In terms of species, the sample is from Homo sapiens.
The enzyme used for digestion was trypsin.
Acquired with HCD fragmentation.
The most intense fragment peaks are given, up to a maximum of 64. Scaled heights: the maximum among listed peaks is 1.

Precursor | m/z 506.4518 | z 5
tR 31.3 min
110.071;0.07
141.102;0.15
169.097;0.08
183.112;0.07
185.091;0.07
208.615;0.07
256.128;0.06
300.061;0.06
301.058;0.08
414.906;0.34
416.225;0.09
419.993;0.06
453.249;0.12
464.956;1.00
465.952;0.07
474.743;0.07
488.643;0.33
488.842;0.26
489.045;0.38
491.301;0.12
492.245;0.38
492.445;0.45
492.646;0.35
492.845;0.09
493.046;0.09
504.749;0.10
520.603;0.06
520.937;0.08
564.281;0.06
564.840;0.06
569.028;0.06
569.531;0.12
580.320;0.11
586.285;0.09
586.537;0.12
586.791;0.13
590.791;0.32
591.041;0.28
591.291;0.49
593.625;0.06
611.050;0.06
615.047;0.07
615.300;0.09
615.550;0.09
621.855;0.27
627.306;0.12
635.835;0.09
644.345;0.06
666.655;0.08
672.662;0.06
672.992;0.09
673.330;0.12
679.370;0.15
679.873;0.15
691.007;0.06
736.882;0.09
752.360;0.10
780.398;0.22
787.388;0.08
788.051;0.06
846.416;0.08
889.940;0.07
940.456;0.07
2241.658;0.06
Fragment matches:
| m/z | ion |
|---|---|
| 110.071 | imm(H) |
| 141.102 | a2 |
| 169.097 | b2 |
| 208.615 | y4^2 |
| 256.128 | b3 |
| 414.906 | y12^3 |
| 416.225 | y4 |
| 453.249 | y13^3 |
| 491.301 | y9^2 |
| 492.245 | y24^5 |
| 492.445 | y24^5 M+1 |
| 492.646 | y24^5 M+2 |
| 492.845 | y24^5 M+3 |
| 520.603 | y15^3 |
| 520.937 | y15^3 M+1 |
| 564.281 | y16^3 |
| 564.840 | y10^2 |
| 621.855 | y12^2 |
| 672.662 | y19^3 |
| 672.992 | y19^3 M+1 |
| 673.330 | y19^3 M+2 |
| 679.370 | y13^2 |
| 679.873 | y13^2 M+1 |
| 736.882 | y14^2 |
| 780.398 | y15^2 |
| 787.388 | y23^3 |
Ranking:
1) APSSVAHTSMSDN(+0.98)GGFKRPLAPSGR, probability 90%
Formula: C106H170N34O36S; Precursor error: -0.5 ppm; Explained intensity: 41%; Cleavages seen: 12 of 24; Neutral mass: 2527.223 Da; Residues whose order the peaks leave open: S4-A6, H7-S9, K17-A21, P22-R25